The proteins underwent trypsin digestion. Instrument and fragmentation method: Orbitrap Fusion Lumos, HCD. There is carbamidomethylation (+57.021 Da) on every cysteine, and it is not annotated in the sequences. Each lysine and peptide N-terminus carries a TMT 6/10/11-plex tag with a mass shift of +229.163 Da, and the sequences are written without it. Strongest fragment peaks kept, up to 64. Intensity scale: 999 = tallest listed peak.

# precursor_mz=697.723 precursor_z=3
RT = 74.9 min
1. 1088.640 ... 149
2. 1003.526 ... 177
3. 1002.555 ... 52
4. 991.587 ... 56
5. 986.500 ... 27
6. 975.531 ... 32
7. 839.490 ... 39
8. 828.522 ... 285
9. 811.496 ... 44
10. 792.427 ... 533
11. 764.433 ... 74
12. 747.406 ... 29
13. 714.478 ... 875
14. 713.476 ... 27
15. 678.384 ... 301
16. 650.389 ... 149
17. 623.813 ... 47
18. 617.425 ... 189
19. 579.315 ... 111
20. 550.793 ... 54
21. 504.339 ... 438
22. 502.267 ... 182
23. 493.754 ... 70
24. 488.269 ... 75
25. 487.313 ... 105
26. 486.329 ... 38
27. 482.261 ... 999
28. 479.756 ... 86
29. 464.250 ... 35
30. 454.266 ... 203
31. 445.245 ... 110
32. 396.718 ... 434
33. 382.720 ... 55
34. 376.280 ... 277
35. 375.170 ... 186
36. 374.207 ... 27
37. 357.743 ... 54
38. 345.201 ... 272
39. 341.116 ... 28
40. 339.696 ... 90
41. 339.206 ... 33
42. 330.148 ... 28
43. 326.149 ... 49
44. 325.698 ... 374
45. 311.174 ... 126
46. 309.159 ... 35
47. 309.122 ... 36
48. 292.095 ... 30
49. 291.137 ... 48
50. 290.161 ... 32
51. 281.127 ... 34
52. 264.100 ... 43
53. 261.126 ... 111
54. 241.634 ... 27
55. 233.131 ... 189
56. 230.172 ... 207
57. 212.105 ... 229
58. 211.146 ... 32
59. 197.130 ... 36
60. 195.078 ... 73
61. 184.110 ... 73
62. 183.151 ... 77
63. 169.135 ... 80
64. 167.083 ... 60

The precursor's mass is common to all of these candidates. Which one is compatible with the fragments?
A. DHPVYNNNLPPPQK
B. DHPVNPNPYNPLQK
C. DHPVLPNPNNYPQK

Answer: B
b and y ions with a match: 9 for A, 21 for B and 10 for C.

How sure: 99%
Fragment annotation: {"376.280": "y1", "504.339": "y2", "617.425": "y3", "714.478": "y4", "357.743": "y4 2+", "828.522": "y5", "991.587": "y6", "1088.640": "y7", "345.201": "b1", "482.261": "b2", "241.634": "b2 2+", "579.315": "b3", "290.161": "b3 2+", "678.384": "b4", "339.696": "b4 2+", "792.427": "b5", "396.718": "b5 2+", "445.245": "b6 2+", "1003.526": "b7", "502.267": "b7 2+", "550.793": "b8 2+", "486.329": "y2-H2O", "487.313": "y2-NH3", "811.496": "y5-NH3", "464.250": "b2-H2O", "986.500": "b7-NH3", "493.754": "b7-NH3 2+", "623.813": "b9-NH3 2+", "454.266": "a2", "650.389": "a4", "764.433": "a5", "975.531": "a7", "169.135": "internal PV-CO", "183.151": "internal PL-CO", "184.110": "internal NP-CO", "197.130": "internal PV", "211.146": "internal PL", "212.105": "internal NP", "233.131": "internal PY-CO", "261.126": "internal PY", "309.159": "internal PNP", "311.174": "internal PVN", "326.149": "internal NPN", "339.206": "internal PLQ", "375.170": "internal NPY", "230.172": "tag ion"}